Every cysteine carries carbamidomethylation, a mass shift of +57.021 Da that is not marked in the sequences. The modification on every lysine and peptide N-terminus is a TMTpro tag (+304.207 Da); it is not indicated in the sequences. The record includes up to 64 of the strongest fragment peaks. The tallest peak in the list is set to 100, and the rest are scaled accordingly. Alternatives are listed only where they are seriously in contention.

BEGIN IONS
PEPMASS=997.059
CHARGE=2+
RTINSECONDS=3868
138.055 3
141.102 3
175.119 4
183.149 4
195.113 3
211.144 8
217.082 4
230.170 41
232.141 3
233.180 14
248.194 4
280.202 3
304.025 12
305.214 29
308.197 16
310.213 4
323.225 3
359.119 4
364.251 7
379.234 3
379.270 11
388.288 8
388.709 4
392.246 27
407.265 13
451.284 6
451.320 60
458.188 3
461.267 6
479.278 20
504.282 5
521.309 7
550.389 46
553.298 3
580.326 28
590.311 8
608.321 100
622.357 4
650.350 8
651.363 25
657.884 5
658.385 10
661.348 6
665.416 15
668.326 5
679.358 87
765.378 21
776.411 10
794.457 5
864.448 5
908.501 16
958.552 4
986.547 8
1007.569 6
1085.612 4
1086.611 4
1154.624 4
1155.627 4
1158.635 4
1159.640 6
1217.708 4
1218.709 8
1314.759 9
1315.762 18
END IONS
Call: SSEAPPLVNEDVK (0.99)
Mods: only the fixed ones | Chemical formula: C75[13C]14H147N17[15N]4O29 | Cleavages seen: 11 of 12 | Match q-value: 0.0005 | Source protein: Dolichyl-diphosphooligosaccharide--protein glycosyltransferase subunit 1 (Rpn1, P07153) | Measured neutral mass: 1992.103 Da | Stretches of unproven order: P6-L7
Annotation:
mz,ion
183.149,int. PL-28
195.113,int. PP
211.144,int. PL
217.082,int. SE
305.214,tag ion
308.197,int. PPL
310.213,int. PLV
359.119,int. NED
364.251,a1
379.234,int. APPL
392.246,b1
407.265,int. PPLV
451.284,a2
451.320,y1
458.188,int. VNED
461.267,b2-18
479.278,b2
521.309,int. PPLVN
550.389,y2
553.298,int. PLVNE
580.326,a3
590.311,b3-18
608.321,b3
650.350,int. PPLVNE
651.363,a4
657.884,y9^2
661.348,b4-18
665.416,y3
668.326,int. PLVNED
679.358,b4
776.411,b5
794.457,y4
908.501,y5
958.552,a7
986.547,b7
1007.569,y6
1085.612,b8
1086.611,b8 13C
1217.708,y8
1314.759,y9

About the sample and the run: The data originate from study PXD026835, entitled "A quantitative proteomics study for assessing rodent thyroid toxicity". The biological source of the sample is Rattus norvegicus. Tissue lysed in RIPA buffer with inhibitors; SP3 digestion with trypsin; TMTpro 16-plex labelling; two fractions; nano-LC (UltiMate 3000, NanoMate ESI) on Q Exactive HF, top-15 data-dependent acquisition. Digestion was done with trypsin. The measurements used Q Exactive HF as the mass spectrometer and HCD for fragmentation.